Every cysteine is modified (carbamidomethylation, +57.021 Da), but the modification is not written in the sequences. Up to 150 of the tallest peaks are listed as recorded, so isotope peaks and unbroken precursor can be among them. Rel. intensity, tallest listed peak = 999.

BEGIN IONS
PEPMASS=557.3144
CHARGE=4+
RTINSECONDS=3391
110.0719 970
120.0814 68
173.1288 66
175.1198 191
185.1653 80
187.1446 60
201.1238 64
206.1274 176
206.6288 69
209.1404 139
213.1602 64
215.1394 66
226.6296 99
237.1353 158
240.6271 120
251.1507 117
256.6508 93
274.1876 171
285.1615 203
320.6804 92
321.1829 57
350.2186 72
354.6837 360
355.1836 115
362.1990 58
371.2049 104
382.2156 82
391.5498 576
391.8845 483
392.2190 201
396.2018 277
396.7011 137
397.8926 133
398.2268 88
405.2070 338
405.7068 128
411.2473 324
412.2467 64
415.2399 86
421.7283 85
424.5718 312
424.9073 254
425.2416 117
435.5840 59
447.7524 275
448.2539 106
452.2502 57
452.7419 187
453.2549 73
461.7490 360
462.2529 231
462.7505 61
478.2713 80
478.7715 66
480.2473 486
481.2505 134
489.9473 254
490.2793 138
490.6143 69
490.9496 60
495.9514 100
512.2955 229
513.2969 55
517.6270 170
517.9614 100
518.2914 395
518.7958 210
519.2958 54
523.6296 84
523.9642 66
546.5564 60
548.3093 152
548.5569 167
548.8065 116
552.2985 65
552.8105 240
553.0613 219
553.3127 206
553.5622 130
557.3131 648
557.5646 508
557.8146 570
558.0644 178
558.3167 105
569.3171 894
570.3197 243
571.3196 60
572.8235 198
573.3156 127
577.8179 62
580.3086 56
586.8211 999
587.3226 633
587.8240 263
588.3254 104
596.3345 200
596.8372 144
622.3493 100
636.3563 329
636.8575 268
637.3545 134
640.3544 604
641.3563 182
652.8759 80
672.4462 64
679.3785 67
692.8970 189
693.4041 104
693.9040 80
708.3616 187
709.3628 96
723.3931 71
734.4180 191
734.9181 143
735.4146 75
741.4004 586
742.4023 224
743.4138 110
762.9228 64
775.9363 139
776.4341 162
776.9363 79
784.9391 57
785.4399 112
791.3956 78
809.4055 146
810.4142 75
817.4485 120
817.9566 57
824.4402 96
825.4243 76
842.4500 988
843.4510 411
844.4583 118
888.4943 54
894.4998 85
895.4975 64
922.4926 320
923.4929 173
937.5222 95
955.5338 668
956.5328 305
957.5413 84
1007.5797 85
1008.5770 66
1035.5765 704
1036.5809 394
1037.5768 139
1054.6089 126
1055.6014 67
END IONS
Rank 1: RWHIDTILHVLTTAGTHVR
Conf.: high, 99%
Calculated monoisotopic mass: 2225.2182 Da
Precursor error: +4.6 ppm
Share of listed intensity explained: 87%
Backbone bonds with an ion: 16 of 18
Protein: AP-1 complex subunit gamma-like 2 (AP1G2, O75843)
Location: 417-435
Taxon: Homo sapiens
Ion assignments: y1+ +R (175.1198), y2+ +V (274.1876), y3+ +H (411.2473), y3++ (206.1274), y4+ +T (512.2955), y4++ (256.6508), y5+ +G (569.3171), y5++ (285.1615), y6+ +A (640.3544), y6++ (320.6804), y7+ +T (741.4004), y7++ (371.2049), y8+ +T (842.4500), y8++ (421.7283), y9+ +L (955.5338), y9++ (478.2713), y10+ +V (1054.6089), y11++ +H (596.3345), y11+++ (397.8926), y12++ +L (652.8759), y12+++ (435.5840), y15++ +DTI (817.4485), b3+ +RWH (480.2473), b3++ (240.6271), b5+ +ID (708.3616), b5++ (354.6837), b6+ +T (809.4055), b6++ (405.2070), b7+ +I (922.4926), b7++ (461.7490), b8+ +L (1035.5765), b8++ (518.2914), b9++ +H (586.8211), b9+++ (391.5498), b10++ +V (636.3563), b10+++ (424.5718), b11++ +L (692.8970), b12+++ +T (495.9514), y6-H2O+ (622.3493), y7-H2O+ (723.3931), y7-H2O++ (362.1990), y8-H2O+ (824.4402), y8-NH3+ (825.4243), y9-H2O+ (937.5222), b6-H2O+ (791.3956), b6-H2O++ (396.2018), b7-H2O++ (452.7419), b9-H2O++ (577.8179), b12-H2O++ (734.4180), b13-H2O++ (784.9391), a3+ (452.2502), a7+ (894.4998), a8+ (1007.5797), precursor-H2O++++ (552.8105), precursor-NH3++++ (553.0613), precursor++++ (557.3131), internal VL-CO (185.1653), internal TI-CO (187.1446), internal HV-CO (209.1404), internal VL (213.1602), internal TI (215.1394), internal HV (237.1353), internal HI (251.1507), internal LHV (350.2186), imm H (110.0719), y3++ isotope (206.6288), y6++ isotope (321.1829), b5++ isotope (355.1836), b9+++ isotope (391.8845), b9+++ 2nd isotope (392.2190), b6-H2O++ isotope (396.7011), y11+++ isotope (398.2268), b6++ isotope (405.7068), y3+ isotope (412.2467), b10+++ isotope (424.9073), b10+++ 2nd isotope (425.2416), b7++ isotope (462.2529), b7++ 2nd isotope (462.7505), y9++ isotope (478.7715), b3+ isotope (481.2505), y4+ isotope (513.2969), b8++ isotope (518.7958), b8++ 2nd isotope (519.2958), precursor-NH3++++ isotope (553.3127), precursor-NH3++++ 2nd isotope (553.5622), precursor++++ isotope (557.5646), precursor++++ 2nd isotope (557.8146), precursor++++ 3rd isotope (558.0644), y5+ isotope (570.3197), y5+ 2nd isotope (571.3196), b9++ isotope (587.3226), b9++ 2nd isotope (587.8240), b9++ 3rd isotope (588.3254), y11++ isotope (596.8372), b10++ isotope (636.8575), b10++ 2nd isotope (637.3545), y6+ isotope (641.3563), b11++ isotope (693.4041), b11++ 2nd isotope (693.9040), b5+ isotope (709.3628), b12-H2O++ isotope (734.9181), b12-H2O++ 2nd isotope (735.4146), y7+ isotope (742.4023), b6+ isotope (810.4142), y15++ isotope (817.9566), y8+ isotope (843.4510), y8+ 2nd isotope (844.4583), a7+ isotope (895.4975), b7+ isotope (923.4929), y9+ isotope (956.5328), y9+ 2nd isotope (957.5413), a8+ isotope (1008.5770), b8+ isotope (1036.5809), b8+ 2nd isotope (1037.5768)

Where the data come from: Biological source: Homo sapiens. The peptides result from digestion with trypsin. Fragmentation was carried out by HCD.